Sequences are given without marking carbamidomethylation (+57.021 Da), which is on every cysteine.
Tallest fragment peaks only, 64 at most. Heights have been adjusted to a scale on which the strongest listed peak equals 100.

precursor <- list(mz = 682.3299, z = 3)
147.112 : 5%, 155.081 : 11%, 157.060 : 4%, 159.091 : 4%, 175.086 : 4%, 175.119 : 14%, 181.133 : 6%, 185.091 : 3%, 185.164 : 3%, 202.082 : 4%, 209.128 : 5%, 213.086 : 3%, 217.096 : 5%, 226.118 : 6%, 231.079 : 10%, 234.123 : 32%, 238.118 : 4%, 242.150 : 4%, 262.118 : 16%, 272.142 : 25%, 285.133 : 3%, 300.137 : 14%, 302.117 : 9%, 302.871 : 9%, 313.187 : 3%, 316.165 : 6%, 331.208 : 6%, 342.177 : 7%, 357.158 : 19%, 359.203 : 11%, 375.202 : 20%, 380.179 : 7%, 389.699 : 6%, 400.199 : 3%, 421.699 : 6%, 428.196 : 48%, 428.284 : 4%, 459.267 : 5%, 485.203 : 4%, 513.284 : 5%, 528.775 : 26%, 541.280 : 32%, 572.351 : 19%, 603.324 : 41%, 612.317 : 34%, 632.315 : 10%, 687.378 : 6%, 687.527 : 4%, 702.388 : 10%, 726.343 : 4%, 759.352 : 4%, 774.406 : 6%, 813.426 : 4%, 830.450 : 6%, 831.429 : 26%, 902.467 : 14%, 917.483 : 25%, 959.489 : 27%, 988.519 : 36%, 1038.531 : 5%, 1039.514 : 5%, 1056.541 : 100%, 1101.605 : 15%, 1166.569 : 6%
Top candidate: (+26.02)-CIGAIAM(+15.99)TEPGAGSDLQGVR
P(correct): 0.90
Next best: nothing close
Matched intensity: 57%
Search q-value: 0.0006
Protein match: Long-chain specific acyl-CoA dehydrogenase, mitochondrial (Acadl, P51174)
Protein positions: 166-185
Measured neutral mass: 2043.968 Da
Stretches of unproven order: C1-I2, T8-E9, G18-V19
Matched peaks: 175.119: y1; 331.208: y3; 459.267: y4; 572.351: y5; 687.378: y6; 774.406: y7; 831.429: y8; 902.467: y9; 959.489: y10; 1056.541: y11; 528.775: y11²⁺; 300.137: b2; 357.158: b3; 428.196: b4; 541.280: b5; 612.317: b6; 759.352: b7; 813.426: y8-H2O; 1038.531: y11-H2O; 1039.514: y11-NH3; 272.142: a2; 400.199: a4; 513.284: a5; 155.081: internal PG; 226.118: internal PGA; 242.150: internal LQ; 313.187: internal GAIA

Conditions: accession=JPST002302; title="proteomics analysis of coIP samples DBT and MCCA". Origin (species): Mus musculus. Recorded for this sample: treatment: anti-MCCA antibody pull-down. Digest: trypsin. Fragmentation: HCD; instrument: Q Exactive.